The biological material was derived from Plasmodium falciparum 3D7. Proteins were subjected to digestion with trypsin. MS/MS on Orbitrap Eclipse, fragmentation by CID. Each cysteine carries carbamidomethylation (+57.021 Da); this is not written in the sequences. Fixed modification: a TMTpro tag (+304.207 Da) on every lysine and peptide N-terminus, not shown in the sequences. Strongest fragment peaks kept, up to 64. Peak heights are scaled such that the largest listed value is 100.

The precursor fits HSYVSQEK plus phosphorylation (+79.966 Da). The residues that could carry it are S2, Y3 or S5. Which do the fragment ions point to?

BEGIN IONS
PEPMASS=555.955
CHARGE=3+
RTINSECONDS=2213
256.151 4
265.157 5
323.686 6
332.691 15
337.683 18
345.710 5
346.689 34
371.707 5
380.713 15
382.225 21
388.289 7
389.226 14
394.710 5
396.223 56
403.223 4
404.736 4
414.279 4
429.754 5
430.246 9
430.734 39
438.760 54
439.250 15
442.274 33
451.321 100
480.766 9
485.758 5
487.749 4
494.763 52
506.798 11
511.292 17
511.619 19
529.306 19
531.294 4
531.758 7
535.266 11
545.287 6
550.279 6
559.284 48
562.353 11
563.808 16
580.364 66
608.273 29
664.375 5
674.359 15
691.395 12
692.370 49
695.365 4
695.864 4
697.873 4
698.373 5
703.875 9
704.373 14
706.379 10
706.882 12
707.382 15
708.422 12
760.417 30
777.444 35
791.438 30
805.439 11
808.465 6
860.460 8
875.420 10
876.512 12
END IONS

The answer is S5, corresponding to HSYVS[Phospho]QEK. The site that agrees with b3^2+ at 346.689, b4^2+ at 396.223 and b3 at 692.370 is S5 and not Y3. The site that agrees with b3^2+ at 346.689, b4^2+ at 396.223 and b3 at 692.370 is S5 and not S2.

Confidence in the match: confident
Fragment matches:
451.32,y1
580.36,y2
396.22,b4^2+
438.76,y5-H3PO4^2+
494.76,b6-H3PO4^2+
692.37,b3
559.28,b7-H3PO4^2+
430.73,b5-H3PO4^2+
777.44,y4-H3PO4
346.69,b3^2+
442.27,b1
791.44,b4
608.27,b7^2+
529.31,b2
337.68,b3-H2O^2+
511.29,b2-H2O
563.81,y7-H3PO4^2+
674.36,b3-H2O
389.23,y4-H3PO4^2+
708.42,y3
691.40,y3-NH3
876.51,y5-H3PO4
562.35,y2-H2O
875.42,y4
860.46,b5-H3PO4
550.28,precursor-NH3^3+
265.16,b2^2+
345.71,y3-H2O^2+
664.38,a3
414.28,a1
487.75,y5^2+
256.15,b2-H2O^2+